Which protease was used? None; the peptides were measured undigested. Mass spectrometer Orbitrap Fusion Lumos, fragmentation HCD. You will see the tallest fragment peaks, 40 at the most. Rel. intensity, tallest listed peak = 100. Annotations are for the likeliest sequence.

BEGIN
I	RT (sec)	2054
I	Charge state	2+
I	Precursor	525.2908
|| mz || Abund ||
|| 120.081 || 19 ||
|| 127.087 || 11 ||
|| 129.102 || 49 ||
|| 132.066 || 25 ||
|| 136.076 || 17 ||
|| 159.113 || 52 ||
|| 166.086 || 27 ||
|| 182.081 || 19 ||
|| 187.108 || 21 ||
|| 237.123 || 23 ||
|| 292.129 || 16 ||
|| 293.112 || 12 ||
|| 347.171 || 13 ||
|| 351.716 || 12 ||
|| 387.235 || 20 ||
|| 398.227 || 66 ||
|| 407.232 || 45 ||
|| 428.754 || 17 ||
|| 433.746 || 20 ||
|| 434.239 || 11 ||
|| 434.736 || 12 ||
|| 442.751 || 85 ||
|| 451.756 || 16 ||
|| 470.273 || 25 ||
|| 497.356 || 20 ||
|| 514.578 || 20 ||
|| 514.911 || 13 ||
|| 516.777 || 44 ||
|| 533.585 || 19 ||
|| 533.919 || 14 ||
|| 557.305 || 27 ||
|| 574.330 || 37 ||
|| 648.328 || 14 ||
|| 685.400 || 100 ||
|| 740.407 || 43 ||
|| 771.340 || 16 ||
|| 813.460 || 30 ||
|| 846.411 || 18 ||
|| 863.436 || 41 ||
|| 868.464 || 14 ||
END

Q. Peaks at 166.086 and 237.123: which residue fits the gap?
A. Measured gap 71.037 versus residue mass 71.037: a match to alanine (A).

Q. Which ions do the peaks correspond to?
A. y1 +F (166.086) | y2 +A (237.123) | b4 (470.273) | b5 +S (557.305) | b6 +K (685.400) | b7 +Q (813.460) | b7^2 (407.232) | b8^2 +A (442.751) | y3-18 (347.171) | b7-18^2 (398.227) | b8-18^2 (433.746) | b8-17^2 (434.239) | precursor-17^2 (516.777) | imm. F (120.081)

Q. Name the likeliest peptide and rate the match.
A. RLAESKQAF 0.99